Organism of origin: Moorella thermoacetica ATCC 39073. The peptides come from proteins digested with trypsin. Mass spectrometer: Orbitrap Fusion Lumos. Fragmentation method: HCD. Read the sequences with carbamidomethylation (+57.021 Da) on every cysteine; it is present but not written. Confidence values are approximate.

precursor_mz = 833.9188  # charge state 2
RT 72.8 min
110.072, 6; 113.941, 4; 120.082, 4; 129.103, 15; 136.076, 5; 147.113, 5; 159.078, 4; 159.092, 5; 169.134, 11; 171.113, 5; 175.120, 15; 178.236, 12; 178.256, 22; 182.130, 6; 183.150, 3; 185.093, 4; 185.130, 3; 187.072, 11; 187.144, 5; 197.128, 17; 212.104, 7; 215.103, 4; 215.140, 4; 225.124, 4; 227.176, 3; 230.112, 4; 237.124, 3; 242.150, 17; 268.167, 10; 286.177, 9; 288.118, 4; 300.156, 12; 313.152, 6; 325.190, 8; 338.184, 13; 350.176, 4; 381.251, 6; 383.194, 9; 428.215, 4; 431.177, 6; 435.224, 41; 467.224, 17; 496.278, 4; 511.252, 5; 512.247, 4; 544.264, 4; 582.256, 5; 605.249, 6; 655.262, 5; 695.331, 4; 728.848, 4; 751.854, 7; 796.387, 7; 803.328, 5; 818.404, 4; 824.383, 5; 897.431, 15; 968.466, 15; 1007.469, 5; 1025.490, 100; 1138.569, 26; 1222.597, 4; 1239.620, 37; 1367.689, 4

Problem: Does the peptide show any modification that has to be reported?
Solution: No, none.

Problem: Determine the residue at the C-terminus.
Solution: Arginine, written R.

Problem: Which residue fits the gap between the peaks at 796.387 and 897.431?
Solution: Taking the difference yields 101.044, in agreement with threonine (T), residue mass 101.048.

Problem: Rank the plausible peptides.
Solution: GELQTIGATTIDEYR
Reliability: 0.99
Close rivals: none

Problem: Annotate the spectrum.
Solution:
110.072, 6 ?; 113.941, 4 ?; 120.082, 4 ?; 129.103, 15 ?; 136.076, 5 imm. Y; 147.113, 5 ?; 159.078, 4 a2; 159.092, 5 ?; 169.134, 11 ?; 171.113, 5 int. IG; 175.120, 15 y1; 178.236, 12 ?; 178.256, 22 ?; 182.130, 6 ?; 183.150, 3 ?; 185.093, 4 ?; 185.130, 3 ?; 187.072, 11 b2; 187.144, 5 int. TI-28; 197.128, 17 int. TI-18; 212.104, 7 int. QT-18; 215.103, 4 ?; 215.140, 4 int. TI; 225.124, 4 ?; 227.176, 3 ?; 230.112, 4 int. QT; 237.124, 3 ?; 242.150, 17 int. LQ; 268.167, 10 ?; 286.177, 9 ?; 288.118, 4 ?; 300.156, 12 b3; 313.152, 6 ?; 325.190, 8 ?; 338.184, 13 y2; 350.176, 4 ?; 381.251, 6 ?; 383.194, 9 ?; 428.215, 4 b4; 431.177, 6 ?; 435.224, 41 ?; 467.224, 17 y3; 496.278, 4 ?; 511.252, 5 b5-18; 512.247, 4 ?; 544.264, 4 ?; 582.256, 5 y4; 605.249, 6 ?; 655.262, 5 ?; 695.331, 4 y5; 728.848, 4 ?; 751.854, 7 ?; 796.387, 7 y6; 803.328, 5 ?; 818.404, 4 ?; 824.383, 5 ?; 897.431, 15 y7; 968.466, 15 y8; 1007.469, 5 y9-18; 1025.490, 100 y9; 1138.569, 26 y10; 1222.597, 4 y11-17; 1239.620, 37 y11; 1367.689, 4 y12

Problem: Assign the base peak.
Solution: The peak at m/z 1025.490 is y9: the last 9 residues (GATTIDEYR), charge 1+.